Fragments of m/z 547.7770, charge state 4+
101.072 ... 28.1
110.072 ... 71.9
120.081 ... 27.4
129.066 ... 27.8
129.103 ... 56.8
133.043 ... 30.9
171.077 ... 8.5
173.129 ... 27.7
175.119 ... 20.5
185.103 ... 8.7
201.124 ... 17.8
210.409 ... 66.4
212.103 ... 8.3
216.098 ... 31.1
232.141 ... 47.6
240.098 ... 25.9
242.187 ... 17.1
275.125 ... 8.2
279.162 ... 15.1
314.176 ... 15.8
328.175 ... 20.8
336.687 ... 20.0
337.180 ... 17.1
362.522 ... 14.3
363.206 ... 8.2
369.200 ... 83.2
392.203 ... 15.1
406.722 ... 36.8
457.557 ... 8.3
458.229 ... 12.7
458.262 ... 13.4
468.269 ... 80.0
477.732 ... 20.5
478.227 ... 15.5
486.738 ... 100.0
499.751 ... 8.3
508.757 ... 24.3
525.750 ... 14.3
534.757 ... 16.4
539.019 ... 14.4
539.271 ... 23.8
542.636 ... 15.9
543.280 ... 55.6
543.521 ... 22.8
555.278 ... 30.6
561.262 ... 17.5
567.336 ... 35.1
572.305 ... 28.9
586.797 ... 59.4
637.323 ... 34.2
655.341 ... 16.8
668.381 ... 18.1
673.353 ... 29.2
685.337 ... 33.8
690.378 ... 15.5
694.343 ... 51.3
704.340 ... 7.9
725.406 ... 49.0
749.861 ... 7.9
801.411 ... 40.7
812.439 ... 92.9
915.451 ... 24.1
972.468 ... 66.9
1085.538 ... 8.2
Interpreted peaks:
y(1) +R	175.119
y(2) +G	232.141
y(3) +H	369.200
y(3)++	185.103
y(4) +V	468.269
y(5) +V	567.336
y(6) +T	668.381
y(7) +G	725.406
y(7)++	363.206
y(8) +S	812.439
y(8)++	406.722
y(9) +C[Carbamidomethyl]	972.468
y(9)++	486.738
y(10)++ +L	543.280
y(10)+++	362.522
y(11)++ +S	586.797
y(12)++ +T	637.323
y(13)++ +N	694.343
b(2) +KL	242.187
b(4) +SE	458.262
b(5) +N	572.305
b(6) +T	673.353
b(6)++	337.180
b(7) +Q	801.411
b(8) +N	915.451
b(8)++	458.229
b(9)++ +T	508.757
y(9)-H2O++	477.732
y(9)-NH3++	478.227
y(13)-H2O++	685.337
y(14)-NH3++	749.861
b(5)-NH3	555.278
b(6)-H2O	655.341
b(6)-H2O++	328.175
b(7)-H2O++	392.203
b(9)-H2O++	499.751
parent-NH3++++	543.521
LS-CO internal	173.129
LS internal	201.124
NT internal	216.098
imm. Q	101.072
imm. H	110.072
imm. C(cam)	133.043
Suggested sequence: KLSENTQNTSLC[Carbamidomethyl]SGTVVHGR
Probability: 99%
Formula: C88H150N30O33S
Monoisotopic mass: 2187.0702 Da
Precursor mass error: +4.0 ppm
Matched intensity: 78%
From protein: Sentrin-specific protease 6 (SENP6, Q9GZR1)
Protein's organism: Homo sapiens
Precursor neutral mass: 2187.079 Da
Order not fixed by the main ion series: K1-L2, S3-E4

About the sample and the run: The sample originates from Homo sapiens. Sample details: strain: U2OS; material: cells; method: Q Exactive HF; fraction: F5. Proteins were proteolysed with trypsin. Fragmentation by HCD.